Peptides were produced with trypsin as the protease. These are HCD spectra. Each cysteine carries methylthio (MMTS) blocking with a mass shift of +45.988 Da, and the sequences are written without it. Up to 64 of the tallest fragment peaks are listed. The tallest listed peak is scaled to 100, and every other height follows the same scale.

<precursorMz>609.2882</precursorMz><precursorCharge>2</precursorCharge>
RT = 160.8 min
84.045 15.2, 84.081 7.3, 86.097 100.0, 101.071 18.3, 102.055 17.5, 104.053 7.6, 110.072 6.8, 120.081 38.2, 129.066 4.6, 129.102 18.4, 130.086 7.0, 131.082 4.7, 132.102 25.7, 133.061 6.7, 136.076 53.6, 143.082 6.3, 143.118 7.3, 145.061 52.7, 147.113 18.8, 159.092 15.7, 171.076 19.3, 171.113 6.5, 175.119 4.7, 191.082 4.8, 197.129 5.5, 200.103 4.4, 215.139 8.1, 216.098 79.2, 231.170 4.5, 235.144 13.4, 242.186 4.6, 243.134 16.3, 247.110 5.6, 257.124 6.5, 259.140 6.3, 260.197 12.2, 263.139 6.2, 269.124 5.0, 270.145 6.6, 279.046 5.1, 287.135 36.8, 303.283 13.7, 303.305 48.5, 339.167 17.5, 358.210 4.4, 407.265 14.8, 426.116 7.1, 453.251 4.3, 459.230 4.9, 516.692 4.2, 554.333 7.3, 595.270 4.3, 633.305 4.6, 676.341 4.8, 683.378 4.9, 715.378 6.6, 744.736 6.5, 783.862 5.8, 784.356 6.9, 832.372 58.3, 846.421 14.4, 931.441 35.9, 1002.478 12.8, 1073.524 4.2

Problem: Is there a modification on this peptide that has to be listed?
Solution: No.

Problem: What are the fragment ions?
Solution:
84.045	imm(E-18)
84.081	imm(K-17)
86.097	imm(L/I)
101.071	internal GA-28
102.055	imm(E)
120.081	imm(F)
129.066	internal GA
129.102	y1-18
130.086	y1-17
143.082	internal AA
143.118	internal AV-28
145.061	b2
147.113	y1
171.113	internal AV
200.103	internal GAA
216.098	b3
242.186	y2-18
259.140	a4
260.197	y2
269.124	b4-18
279.046	internal CE
287.135	b4
407.265	y3
426.116	internal CEF
554.333	y4
683.378	y5
832.372	y6
931.441	y7
1002.478	y8
1073.524	y9

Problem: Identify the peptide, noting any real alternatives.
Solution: SGAAVCEFFLK (confidence 0.99)

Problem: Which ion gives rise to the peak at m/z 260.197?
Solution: The peak at m/z 260.197 belongs to y2, i.e. the last 2 residues (LK), charge 1+.

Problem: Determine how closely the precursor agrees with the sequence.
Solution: The deviation from the calculated m/z of 609.2883 is -0.2 ppm.

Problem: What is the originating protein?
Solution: Cleavage and polyadenylation specificity factor subunit 4 (Cpsf4, Q8BQZ5), residues 36 to 46.

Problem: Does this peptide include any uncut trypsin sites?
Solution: No missed cleavages.